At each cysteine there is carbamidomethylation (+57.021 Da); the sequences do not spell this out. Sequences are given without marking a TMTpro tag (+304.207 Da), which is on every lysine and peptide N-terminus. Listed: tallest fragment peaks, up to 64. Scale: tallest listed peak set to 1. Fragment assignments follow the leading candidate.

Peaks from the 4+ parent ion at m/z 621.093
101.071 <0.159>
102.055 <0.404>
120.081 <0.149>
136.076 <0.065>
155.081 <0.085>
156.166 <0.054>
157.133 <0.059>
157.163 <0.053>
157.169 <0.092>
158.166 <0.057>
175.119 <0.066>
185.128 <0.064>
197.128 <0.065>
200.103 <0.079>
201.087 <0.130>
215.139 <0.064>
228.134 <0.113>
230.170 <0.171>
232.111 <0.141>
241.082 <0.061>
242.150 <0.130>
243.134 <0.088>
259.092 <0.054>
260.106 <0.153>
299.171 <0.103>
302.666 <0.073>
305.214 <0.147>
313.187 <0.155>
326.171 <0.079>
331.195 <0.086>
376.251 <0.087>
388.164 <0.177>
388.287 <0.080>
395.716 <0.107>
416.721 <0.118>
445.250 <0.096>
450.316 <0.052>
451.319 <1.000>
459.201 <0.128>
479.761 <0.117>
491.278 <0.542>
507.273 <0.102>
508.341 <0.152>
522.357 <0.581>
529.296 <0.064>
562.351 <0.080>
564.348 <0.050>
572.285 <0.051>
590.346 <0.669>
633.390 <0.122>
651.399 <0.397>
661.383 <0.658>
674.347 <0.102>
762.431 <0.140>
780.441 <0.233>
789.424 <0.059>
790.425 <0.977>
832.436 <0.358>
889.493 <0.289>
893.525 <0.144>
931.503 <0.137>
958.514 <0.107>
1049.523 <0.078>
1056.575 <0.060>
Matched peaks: y1 +K 451.319, y2 +A 522.357, y3 +E 651.399, y4 +E 780.441, y5 +L 893.525, b1 +A 376.251, b2 +D 491.278, b3 +V 590.346, b4 +A 661.383, b5 +E 790.425, b6 +V 889.493, b7 +C 1049.523, y3-H2O 633.390, y4-H2O 762.431, a3 562.351, int AL-CO 157.133, int AL 185.128, int QA 200.103, int AE 201.087, int LE-CO 215.139, int VQ 228.134, int VC-CO 232.111, int EE-H2O 241.082, int LQ 242.150, int LE 243.134, int EE 259.092, int VC 260.106, int VQA 299.171, int QAL 313.187, int CVQ 388.164, int CVQA 459.201, imm. Q 101.071, imm. E 102.055, whole tag 305.214
Top hit: ADVAEVCVQALQLEEAK
How sure: near certain
Modified residues: only the fixed ones; Molecular formula: C95[13C]14H183N23[15N]4O35S; Explained intensity: 74%; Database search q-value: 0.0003; Precursor neutral mass: 2480.343 Da; Order not fixed by the main ion series: V8-Q12

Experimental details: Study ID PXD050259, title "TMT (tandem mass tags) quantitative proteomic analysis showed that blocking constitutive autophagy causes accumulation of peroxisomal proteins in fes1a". The sample originates from Arabidopsis thaliana. The sample: material: seedlings; medium: MS solid medium. Proteins were proteolysed with trypsin. Spectra were recorded on Q Exactive HF using HCD fragmentation.